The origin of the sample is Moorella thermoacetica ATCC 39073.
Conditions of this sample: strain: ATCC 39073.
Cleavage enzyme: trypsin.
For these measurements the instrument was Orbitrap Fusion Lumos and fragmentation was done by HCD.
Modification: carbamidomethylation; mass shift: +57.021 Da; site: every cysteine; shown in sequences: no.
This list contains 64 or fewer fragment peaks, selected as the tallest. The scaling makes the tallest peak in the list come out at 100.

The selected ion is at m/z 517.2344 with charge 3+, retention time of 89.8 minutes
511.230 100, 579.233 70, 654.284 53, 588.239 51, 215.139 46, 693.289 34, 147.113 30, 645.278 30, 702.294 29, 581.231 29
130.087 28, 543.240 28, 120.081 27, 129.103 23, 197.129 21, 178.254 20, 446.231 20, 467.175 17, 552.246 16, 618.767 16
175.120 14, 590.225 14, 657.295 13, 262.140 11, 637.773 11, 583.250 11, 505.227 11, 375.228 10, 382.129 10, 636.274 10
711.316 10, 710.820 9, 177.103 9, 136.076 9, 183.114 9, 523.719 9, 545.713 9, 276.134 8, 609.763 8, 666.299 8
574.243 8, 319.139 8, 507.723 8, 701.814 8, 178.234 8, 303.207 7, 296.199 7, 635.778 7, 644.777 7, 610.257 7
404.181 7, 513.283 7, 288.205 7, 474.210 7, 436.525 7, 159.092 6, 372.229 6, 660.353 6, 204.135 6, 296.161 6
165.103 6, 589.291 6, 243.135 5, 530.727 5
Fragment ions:
147.113: y1+
262.140: y2+
375.228: y3+
583.250: y10++
618.767: y11++
654.284: y12++
436.525: y12+++
710.820: y13++
243.135: b2+
129.103: y1-H2O+
130.087: y1-NH3+
574.243: y10-H2O++
609.763: y11-H2O++
610.257: y11-NH3++
645.278: y12-H2O++
701.814: y13-H2O++
296.161: b3-H2O+
215.139: a2+
511.230: p-H2O+++
120.081: Imm-F
711.316: y13++ isotope
Possible sequences:
1. ELAAFAQFGSDLDK and a calcium ion in place of two protons (+37.947 Da), position not fixed by the fragments [probable, 90%]